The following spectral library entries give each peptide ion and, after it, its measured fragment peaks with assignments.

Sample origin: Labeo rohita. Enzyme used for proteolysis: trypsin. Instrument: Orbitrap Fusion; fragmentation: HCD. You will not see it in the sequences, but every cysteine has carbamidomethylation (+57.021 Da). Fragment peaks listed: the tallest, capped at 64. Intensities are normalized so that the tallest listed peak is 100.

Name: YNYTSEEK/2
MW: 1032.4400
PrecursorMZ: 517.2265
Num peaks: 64
100.18 2
101.07 5
102.05 7 imm E
110.07 30
115.09 3
120.08 4
127.09 8
127.27 2
129.10 35 y1-H2O
130.09 8 y1-NH3
133.04 4
136.07 78 imm Y
138.05 5
138.19 3
141.10 3
147.04 3
147.11 8 y1
171.08 4
173.47 83
173.61 3
175.09 3
175.12 15
181.06 4
185.09 4
194.32 4
195.07 4
202.08 4
204.13 3
215.14 4
233.09 13
237.12 4
239.11 10
241.08 4
258.14 8 y2-H2O
261.09 7 b2-NH3
262.15 9
272.17 100
272.20 2
276.15 11 y2
278.11 15 b2
285.12 4
289.10 5
297.86 4
337.24 3
348.18 5
354.14 14
381.20 7
409.21 5
468.22 4
492.23 17 y4
519.27 5
593.27 19 y5
602.30 5
604.31 5
680.37 12
733.81 4
744.33 6
756.34 27 y6
761.39 10
762.34 18
763.34 7
803.40 4
853.35 11 y7-NH3
870.38 18 y7
Chance of being right: 0.99